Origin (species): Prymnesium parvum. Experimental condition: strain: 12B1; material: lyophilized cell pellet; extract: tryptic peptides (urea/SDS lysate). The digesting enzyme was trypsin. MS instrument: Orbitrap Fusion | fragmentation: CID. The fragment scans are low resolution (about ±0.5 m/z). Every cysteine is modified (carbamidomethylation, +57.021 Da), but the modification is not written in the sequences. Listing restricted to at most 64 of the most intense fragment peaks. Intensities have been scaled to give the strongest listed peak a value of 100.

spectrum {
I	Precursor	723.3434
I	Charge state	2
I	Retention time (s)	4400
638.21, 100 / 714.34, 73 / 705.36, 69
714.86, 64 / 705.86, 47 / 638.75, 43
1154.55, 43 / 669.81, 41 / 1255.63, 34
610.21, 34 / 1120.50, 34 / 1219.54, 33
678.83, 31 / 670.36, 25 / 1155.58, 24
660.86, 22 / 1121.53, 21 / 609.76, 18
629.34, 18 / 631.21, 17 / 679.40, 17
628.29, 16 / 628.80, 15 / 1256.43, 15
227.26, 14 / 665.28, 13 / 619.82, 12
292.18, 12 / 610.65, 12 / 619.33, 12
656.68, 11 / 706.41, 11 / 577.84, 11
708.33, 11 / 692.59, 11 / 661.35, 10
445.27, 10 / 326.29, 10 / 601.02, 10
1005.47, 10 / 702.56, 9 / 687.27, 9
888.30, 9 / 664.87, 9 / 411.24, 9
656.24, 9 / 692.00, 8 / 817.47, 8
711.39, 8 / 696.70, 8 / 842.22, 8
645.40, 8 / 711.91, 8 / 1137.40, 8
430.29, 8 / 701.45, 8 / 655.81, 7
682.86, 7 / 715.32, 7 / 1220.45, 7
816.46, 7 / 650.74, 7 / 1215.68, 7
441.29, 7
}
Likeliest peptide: LLVDNDAHFETTA
Certainty: 99%
Other possibilities: none
Mods: none
Calculated mass: 1444.6834 Da
Error: -7.7 ppm
Protein's organism: Prymnesium parvum
Fragment ions: 227.26 [b2+], 292.18 [y3+], 326.29 [b3+], 441.29 [b4+], 577.84 [b10++], 610.21 [y11++], 628.29 [b11++], 670.36 [b6+], 678.83 [b12++], 705.36 [y6+], 714.34 [p-H2O++], 1005.47 [y9+], 1120.50 [y10+], 1121.53 [y10+ M+1], 1154.55 [b10+], 1155.58 [b10+ M+1], 1219.54 [y11+], 1220.45 [y11+ M+1], 1255.63 [b11+], 1256.43 [b11+ M+1]